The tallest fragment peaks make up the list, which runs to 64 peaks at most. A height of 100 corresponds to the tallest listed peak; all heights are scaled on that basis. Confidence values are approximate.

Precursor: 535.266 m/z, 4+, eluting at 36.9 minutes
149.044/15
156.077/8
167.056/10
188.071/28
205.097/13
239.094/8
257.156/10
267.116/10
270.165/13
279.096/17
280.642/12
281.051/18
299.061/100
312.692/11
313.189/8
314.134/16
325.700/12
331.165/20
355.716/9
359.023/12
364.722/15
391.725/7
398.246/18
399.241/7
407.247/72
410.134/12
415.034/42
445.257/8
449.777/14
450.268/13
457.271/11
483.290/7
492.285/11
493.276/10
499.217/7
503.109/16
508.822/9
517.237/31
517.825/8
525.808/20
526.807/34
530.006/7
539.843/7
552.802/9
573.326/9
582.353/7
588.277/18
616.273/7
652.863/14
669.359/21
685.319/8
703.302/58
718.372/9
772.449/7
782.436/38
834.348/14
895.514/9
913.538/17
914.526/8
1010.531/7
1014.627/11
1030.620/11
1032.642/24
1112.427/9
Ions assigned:
913.538	y8
457.271	y8^2+
652.863	y11^2+ +YDL
718.372	y12^2+ +M
517.237	b5
588.277	b6 +A
703.302	b7 +D
834.348	b8 +M
1112.427	b10 +YD
895.514	y8-18
499.217	b5-18
Hits:
1) STRGDADMYDLPKKEDALL | 0.90
Molecular formula: C91H148N24O33S
Theoretical neutral mass: 2137.0361 Da
Bonds covered: 6 of 18
Protein: Emerin (EMD, P50402)
Location: 66-84
Species: Homo sapiens

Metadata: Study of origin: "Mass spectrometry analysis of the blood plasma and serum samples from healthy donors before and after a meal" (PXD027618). This one is from Homo sapiens. The sample: material: blood serum; clinical group: healthy; extract: endogenous peptides (below 10 kDa ultrafiltrate, C18 desalted). Measurement was carried out with no protease digestion. Instrument | Q Exactive HF.